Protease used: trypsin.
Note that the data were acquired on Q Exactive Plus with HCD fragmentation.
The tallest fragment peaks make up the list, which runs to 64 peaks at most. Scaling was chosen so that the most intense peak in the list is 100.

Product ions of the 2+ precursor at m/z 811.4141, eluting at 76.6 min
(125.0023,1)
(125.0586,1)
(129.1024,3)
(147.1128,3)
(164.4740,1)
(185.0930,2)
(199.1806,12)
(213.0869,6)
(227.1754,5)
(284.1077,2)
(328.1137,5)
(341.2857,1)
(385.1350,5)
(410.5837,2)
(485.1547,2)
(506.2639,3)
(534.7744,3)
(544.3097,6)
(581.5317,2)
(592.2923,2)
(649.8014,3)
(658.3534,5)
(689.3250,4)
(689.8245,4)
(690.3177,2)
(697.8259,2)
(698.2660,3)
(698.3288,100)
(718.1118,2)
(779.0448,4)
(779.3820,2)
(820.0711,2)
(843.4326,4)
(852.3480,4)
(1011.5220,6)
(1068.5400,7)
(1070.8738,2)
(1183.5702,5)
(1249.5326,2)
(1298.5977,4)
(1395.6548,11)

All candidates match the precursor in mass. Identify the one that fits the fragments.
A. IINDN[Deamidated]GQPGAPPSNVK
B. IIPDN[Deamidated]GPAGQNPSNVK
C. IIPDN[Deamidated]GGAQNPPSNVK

Answer B: IIPDN[Deamidated]GPAGQNPSNVK. Counting the matched b and y ions gives 5 for A, 15 for B and 13 for C.

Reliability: confident
Peaks accounted for:
- y1-H2O, 129.1024
- y1, 147.1128
- internal-PS, 185.0930
- a2, 199.1806
- internal-PD, 213.0869
- b2, 227.1754
- internal-PDN[Deamidated], 328.1137
- internal-PDN[Deamidated]G, 385.1350
- y10++, 506.2639
- y11++, 534.7744
- y5, 544.3097
- y12++, 592.2923
- y13++, 649.8014
- y6, 658.3534
- y14-H2O++, 689.3250
- y14-H2O++ iso1, 689.8245
- y14++, 698.3288
- y8, 843.4326
- y10, 1011.5220
- y11, 1068.5400
- y12, 1183.5702
- y13, 1298.5977
- y14, 1395.6548